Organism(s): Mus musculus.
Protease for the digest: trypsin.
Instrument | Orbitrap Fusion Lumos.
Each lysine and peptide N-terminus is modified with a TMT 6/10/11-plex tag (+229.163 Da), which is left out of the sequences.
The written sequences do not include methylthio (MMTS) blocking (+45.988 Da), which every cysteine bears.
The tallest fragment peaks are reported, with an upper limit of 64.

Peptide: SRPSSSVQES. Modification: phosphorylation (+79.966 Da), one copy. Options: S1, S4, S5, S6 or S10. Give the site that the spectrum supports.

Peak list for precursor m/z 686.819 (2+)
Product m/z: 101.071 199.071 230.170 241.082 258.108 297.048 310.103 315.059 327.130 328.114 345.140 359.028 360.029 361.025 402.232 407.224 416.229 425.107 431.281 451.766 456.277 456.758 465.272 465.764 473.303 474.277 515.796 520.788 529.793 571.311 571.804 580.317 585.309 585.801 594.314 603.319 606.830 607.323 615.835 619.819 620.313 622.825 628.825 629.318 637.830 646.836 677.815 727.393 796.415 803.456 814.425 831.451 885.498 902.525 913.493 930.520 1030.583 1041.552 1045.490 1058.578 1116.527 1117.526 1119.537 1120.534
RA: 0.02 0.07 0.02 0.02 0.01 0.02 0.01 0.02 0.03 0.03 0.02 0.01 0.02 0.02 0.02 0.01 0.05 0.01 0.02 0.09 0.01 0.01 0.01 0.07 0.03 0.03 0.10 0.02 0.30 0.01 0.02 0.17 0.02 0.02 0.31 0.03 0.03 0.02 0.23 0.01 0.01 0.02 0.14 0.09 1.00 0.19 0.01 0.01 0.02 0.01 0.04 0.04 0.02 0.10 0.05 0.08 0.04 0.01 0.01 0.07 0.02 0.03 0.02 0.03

Site = S10; peptide = SRPSSSVQES(+79.97). It is S10, and not S6, that fits b_8 2+ at 529.793, b_9 2+ at 594.314 and b_7 at 930.520. Ion evidence (b_8 2+ at 529.793, b_9 2+ at 594.314 and b_7 at 930.520) fits S10, not S5. Ion evidence (b_8 2+ at 529.793, b_9 2+ at 594.314 and b_7 at 930.520) fits S10, not S4.

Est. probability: 98%
Fragment matches: immonium Q (101.071); cleaved tag (230.170); int. QE (258.108); y_2-H2O (297.048); y_2 (315.059); y_3-H3PO4 (345.140); b_6-H2O 2+ (407.224); b_6 2+ (416.229); y_3-H2O (425.107); b_2-NH3 (456.277); b_7-H2O 2+ (456.758); b_7 2+ (465.764); b_2 (473.303); b_8-H2O 2+ (520.788); b_8 2+ (529.793); b_9-H2O 2+ (585.309); b_9-NH3 2+ (585.801); b_9 2+ (594.314); prec-H3PO4 2+ (637.830); prec-H2O 2+ (677.815); b_5-NH3 (727.393); a_6 (803.456); b_6-NH3 (814.425); b_6 (831.451); a_7 (902.525); b_7-NH3 (913.493); b_7 (930.520); a_8 (1030.583); b_8-NH3 (1041.552); b_8 (1058.578)